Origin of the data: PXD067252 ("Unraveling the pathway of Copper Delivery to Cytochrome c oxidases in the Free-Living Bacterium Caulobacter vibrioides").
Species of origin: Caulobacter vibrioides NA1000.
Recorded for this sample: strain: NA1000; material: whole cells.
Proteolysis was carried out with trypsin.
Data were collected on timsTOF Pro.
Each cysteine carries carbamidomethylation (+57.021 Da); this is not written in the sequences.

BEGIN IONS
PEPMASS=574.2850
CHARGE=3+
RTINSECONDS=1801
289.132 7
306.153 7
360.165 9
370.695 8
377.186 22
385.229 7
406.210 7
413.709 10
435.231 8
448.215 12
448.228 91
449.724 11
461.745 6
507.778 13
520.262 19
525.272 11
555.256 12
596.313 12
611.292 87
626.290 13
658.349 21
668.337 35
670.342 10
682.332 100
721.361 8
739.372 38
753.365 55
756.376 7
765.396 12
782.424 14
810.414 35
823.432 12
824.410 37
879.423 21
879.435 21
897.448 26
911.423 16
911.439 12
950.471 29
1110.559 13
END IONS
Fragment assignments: y5+ 611.292 | y5++ 306.153 | y6+ 682.332 | y7+ 753.365 | y7++ 377.186 | b10++ 520.262 | b11+ 1110.559 | y2-NH3+ 289.132 | y3-NH3+ 360.165 | b9-H2O+ 950.471
Putative IDs:
#1 VTFLDTPGHAAFSAMR - low
Measured neutral mass: 1719.833 Da